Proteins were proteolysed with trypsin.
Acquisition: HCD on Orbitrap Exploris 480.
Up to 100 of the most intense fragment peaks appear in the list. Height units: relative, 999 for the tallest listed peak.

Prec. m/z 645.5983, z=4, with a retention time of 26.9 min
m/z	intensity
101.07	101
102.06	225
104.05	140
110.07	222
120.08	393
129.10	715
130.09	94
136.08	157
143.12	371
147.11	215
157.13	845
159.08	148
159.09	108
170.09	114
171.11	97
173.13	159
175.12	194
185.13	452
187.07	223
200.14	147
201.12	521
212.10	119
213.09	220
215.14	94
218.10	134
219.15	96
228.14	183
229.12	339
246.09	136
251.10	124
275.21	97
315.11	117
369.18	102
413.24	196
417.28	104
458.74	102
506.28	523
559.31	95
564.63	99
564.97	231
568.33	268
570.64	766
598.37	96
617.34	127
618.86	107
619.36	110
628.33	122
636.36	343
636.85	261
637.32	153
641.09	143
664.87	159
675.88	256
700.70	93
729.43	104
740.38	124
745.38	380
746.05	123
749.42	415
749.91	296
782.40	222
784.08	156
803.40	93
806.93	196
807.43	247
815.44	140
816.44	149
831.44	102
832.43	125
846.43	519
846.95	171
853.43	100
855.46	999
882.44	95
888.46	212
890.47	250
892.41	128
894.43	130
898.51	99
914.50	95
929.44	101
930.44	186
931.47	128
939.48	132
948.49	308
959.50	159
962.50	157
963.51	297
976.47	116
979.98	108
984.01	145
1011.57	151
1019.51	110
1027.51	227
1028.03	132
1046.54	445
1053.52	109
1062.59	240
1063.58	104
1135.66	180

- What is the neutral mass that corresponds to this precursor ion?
  Mass (neutral) 2578.364 Da, computed as (m/z − 1.00728) × 4.

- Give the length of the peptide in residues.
  Residue count: 24.

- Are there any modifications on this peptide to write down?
  The answer is no.

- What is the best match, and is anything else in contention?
  AILDLSAGEPDFNTPQHIKDAAKK
ID confidence: very strong

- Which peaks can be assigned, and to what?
  immonium Q (101.07) | immonium E (102.06) | immonium H (110.07) | immonium F (120.08) | y1-H2O (129.10) | y1-NH3 (130.09) | y1 (147.11) | a2 (157.13) | b2 (185.13) | y2 (275.21) | b4 (413.24) | y4 (417.28) | y10++ (568.33) | y15+++ (570.64) | y11++ (618.86) | y11++ 13C (619.36) | p-H2O++++ (641.09) | y12++ (675.88) | b21+++ (745.38) | y13++ (749.42) | y14++ (806.93) | y14++ 13C (807.43) | y15-NH3++ (846.95) | y15++ (855.46) | y17-H2O++ (939.48) | y17++ (948.49) | y18++ (984.01) | y10 (1135.66)

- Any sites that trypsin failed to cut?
  2 in total, after K19 and K23.

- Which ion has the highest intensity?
  It is y15++ at m/z 855.46: the last 15 residues (PDFNTPQHIKDAAKK), charge 2+.

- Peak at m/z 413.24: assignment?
  The ion at m/z 413.24 is b4, corresponding to the first 4 residues (AILD), charge 1+.